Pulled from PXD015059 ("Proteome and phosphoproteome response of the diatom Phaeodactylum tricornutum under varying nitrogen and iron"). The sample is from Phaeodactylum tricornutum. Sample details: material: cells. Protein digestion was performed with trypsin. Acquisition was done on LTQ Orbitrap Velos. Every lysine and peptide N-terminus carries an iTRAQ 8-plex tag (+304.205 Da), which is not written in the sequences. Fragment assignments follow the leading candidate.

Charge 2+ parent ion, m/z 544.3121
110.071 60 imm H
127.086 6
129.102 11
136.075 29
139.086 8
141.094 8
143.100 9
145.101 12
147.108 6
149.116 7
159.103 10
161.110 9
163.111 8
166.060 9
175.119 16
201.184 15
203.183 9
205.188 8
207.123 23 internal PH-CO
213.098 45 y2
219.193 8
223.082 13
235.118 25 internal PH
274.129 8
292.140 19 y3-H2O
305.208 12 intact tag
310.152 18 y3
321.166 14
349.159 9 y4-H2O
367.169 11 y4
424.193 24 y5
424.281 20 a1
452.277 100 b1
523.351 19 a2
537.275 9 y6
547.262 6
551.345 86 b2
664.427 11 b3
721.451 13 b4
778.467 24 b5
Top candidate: FVIGGPHG [0.99]
PTMs: only the fixed ones; Calculated monoisotopic mass: 1086.6129 Da; Matched intensity: 70%; From protein: S-adenosylmethionine synthase (PHATRDRAFT_bd913, B7S466); Observed mass: 1086.610 Da; Peptide ends: one end was not made by the enzyme; Order not fixed by the main ion series: H7-G8